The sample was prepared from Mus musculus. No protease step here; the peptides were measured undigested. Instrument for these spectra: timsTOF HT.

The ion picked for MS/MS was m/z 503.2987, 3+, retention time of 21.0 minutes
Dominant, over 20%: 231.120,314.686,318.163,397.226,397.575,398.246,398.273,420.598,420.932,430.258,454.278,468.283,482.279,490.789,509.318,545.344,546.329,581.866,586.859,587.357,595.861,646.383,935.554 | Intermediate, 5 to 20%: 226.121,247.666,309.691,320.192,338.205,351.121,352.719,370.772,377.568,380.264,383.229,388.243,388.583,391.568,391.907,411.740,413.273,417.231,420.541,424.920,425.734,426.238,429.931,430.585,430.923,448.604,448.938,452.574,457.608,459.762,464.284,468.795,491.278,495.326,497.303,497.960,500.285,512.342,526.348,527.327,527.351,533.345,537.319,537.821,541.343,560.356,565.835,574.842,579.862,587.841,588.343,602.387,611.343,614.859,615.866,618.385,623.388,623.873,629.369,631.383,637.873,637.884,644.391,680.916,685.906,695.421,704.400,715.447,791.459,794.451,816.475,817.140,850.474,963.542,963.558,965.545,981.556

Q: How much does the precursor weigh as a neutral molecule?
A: Evaluating 3 × (m/z − 1.00728) gives 1506.874 Da.

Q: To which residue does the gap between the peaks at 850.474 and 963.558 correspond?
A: That is a gap of 113.084, so it matches leucine or isoleucine (L/I) (residue mass 113.084).

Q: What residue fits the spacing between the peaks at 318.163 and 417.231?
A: The distance between the peaks is 99.068, which fits the residue mass of valine (V), 99.068.

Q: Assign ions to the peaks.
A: b5-H2O^2 (314.69) | y3 (318.16) | b6^2 (397.23) | internal GIKV (398.27) | y4 (417.23) | b7^2 (425.73) | b8^2 (482.28) | y9-H2O^2 (491.28) | precursor-H2O^3 (497.30) | y9^2 (500.29) | b4 (509.32) | y5-H2O (527.33) | b9-H2O^2 (537.32) | b9-NH3^2 (537.82) | b9^2 (546.33) | b10-H2O^2 (586.86) | b10-NH3^2 (587.36) | b10^2 (595.86) | a5 (618.39) | b11^2 (644.39) | b5 (646.38) | b12-H2O^2 (685.91) | y7 (715.45) | b7 (850.47) | a8 (935.55) | b8 (963.56) | y9-H2O (981.56)

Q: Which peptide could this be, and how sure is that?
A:
1. [Gln->pyro-Glu]-QLRKHFGIKVPTT | 0.99

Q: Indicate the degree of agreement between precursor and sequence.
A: The computed m/z is 503.2963; the error is therefore +4.8 ppm.

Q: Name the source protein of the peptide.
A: Mitochondrial dicarboxylate carrier (Slc25a10, Q9QZD8), residues 275 to 287.

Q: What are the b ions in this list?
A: b4, b5, b6, b7, b8, b9, b10 and b11.

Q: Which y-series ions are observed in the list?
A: y3, y4, y7 and y9.